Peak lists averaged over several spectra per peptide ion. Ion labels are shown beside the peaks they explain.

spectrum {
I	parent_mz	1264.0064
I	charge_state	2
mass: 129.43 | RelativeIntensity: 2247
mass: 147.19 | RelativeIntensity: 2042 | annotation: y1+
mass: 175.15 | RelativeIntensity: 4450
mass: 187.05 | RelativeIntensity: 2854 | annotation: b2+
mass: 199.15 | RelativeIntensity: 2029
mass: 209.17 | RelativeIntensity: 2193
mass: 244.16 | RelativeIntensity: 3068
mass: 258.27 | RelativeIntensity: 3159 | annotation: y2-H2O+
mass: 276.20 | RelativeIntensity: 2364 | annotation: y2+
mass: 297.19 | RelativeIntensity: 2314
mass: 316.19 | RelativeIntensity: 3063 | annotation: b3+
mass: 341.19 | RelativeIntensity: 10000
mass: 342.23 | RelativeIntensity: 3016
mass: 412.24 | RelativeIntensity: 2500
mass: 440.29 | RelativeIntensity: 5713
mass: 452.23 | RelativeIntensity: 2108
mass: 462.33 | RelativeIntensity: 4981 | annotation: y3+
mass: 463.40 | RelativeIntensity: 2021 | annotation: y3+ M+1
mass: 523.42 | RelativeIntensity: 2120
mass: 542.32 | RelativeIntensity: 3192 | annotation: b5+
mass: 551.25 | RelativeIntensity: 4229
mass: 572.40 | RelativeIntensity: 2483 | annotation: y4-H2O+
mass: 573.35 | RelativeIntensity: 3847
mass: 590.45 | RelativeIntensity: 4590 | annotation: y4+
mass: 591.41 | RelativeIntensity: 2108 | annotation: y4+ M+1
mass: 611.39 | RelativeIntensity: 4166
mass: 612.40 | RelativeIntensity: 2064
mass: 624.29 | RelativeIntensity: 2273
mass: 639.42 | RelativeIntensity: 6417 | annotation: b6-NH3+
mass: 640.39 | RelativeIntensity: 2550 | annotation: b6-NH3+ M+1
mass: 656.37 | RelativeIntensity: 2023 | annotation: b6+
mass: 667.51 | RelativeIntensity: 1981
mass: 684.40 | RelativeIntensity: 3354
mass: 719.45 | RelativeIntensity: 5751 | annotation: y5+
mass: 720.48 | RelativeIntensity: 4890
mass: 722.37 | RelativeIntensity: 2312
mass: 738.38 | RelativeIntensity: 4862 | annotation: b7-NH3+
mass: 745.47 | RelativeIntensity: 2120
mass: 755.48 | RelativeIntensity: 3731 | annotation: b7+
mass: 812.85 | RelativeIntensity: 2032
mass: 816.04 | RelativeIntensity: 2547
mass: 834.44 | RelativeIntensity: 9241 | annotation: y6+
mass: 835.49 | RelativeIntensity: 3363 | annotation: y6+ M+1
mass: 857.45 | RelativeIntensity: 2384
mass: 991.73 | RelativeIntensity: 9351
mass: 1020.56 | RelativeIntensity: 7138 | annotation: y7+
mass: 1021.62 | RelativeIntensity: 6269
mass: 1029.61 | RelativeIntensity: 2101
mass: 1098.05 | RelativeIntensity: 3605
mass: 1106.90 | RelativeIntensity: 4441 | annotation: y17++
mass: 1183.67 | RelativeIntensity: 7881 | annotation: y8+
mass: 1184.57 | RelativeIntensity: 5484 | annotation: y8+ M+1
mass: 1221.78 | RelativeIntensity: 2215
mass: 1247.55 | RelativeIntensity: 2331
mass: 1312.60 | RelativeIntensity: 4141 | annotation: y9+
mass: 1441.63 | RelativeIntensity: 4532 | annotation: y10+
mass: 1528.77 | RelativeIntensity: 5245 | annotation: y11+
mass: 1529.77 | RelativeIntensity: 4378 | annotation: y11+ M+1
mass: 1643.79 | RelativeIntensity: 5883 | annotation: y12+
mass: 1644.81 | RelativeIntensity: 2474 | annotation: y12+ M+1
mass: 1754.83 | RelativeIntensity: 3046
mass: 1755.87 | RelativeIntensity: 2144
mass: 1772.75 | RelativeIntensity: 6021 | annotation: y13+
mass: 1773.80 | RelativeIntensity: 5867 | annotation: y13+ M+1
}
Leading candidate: ADEPENVEDSEEYWDEQWEK 0.99
Theoretical neutral mass: 2525.9983 Da | Explained intensity: 55% | Residues whose order the peaks leave open: A1-D2, P4-E5

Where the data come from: The specimen is from Zea mays. Fragmentation type: HCD. The fragment scans are low resolution (about ±0.5 m/z).